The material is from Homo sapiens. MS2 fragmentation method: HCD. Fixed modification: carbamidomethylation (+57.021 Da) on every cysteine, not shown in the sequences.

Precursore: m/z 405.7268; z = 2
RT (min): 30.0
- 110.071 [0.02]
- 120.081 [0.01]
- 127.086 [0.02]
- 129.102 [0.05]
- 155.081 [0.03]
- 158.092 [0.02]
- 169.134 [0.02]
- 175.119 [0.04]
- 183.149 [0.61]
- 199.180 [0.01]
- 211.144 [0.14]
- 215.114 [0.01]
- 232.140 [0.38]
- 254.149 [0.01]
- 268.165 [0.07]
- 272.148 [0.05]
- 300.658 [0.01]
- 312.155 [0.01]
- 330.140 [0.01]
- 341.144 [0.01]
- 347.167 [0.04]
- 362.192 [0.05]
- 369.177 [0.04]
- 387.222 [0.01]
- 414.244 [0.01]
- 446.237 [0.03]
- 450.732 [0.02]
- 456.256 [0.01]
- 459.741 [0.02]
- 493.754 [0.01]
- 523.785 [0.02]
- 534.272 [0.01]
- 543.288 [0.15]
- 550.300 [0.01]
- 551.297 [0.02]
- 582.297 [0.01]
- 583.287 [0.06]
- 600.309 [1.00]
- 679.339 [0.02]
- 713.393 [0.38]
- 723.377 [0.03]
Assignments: y1 +R (175.119), y2 +G (232.140), y3 +D (347.167), y4 +V (446.237), y5 +P (543.288), y5(2+) (272.148), y6 +G (600.309), y6(2+) (300.658), y7 +L (713.393), b2 +PL (211.144), b3 +G (268.165), y1-NH3 (158.092), y2-NH3 (215.114), y3-NH3 (330.140), y6-H2O (582.297), y6-NH3 (583.287), a2 (183.149), int. GP-CO (127.086), int. GP (155.081), int. GPV (254.149), int. PVD (312.155), int. GPVD (369.177)
Likeliest peptide: PLGPVDGR, 99%
Molecular formula: C35H59N11O11; Error: -0.6 ppm; Taxon: Homo sapiens; Observed mass: 809.439 Da; Residues the ladder does not order: none